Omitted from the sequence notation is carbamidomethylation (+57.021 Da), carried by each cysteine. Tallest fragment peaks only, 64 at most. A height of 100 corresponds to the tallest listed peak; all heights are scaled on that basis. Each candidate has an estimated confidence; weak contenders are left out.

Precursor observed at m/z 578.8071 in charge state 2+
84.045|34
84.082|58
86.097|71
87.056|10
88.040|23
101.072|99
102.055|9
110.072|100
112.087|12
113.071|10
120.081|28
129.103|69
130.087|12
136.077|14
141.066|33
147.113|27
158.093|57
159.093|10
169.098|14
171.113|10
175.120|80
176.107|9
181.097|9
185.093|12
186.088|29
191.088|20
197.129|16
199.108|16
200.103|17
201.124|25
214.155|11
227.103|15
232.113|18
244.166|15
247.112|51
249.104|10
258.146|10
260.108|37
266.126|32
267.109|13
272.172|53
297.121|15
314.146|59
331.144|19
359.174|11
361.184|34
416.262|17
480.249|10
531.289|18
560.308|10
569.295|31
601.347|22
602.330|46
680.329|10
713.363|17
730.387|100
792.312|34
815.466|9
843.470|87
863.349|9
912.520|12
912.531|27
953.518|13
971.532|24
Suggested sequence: NAQIQADQLR, probability 0.99
Mods: none
Calculated mass: 1155.5996 Da
Error: +0.0 ppm
Protein match: Large Ala/Glu-rich protein (SRIMR7_12445, A0ABY3YYP5)
Protein positions: 74-83
Protein's organism: Streptomyces rimosus
Identified fragments:
175.120: y1
416.262: y3
531.289: y4
602.330: y5
730.387: y6
843.470: y7
971.532: y8
186.088: b2
314.146: b3
713.363: y6-17
953.518: y8-18
297.121: b3-17
87.056: a1
158.093: a2
84.045: immonium Q-17
86.097: immonium L/I
88.040: immonium D
101.072: immonium Q
112.087: immonium R-17

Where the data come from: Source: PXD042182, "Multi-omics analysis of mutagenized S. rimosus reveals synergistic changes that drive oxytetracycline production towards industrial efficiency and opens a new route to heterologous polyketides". The material is from Streptomyces rimosus subsp. rimosus. Conditions of this sample: material: cells. Digestion: trypsin. The instrument in this experiment was Q Exactive HF. Fragment m/z values are singly charged equivalents where a charge could be assigned, and as recorded otherwise.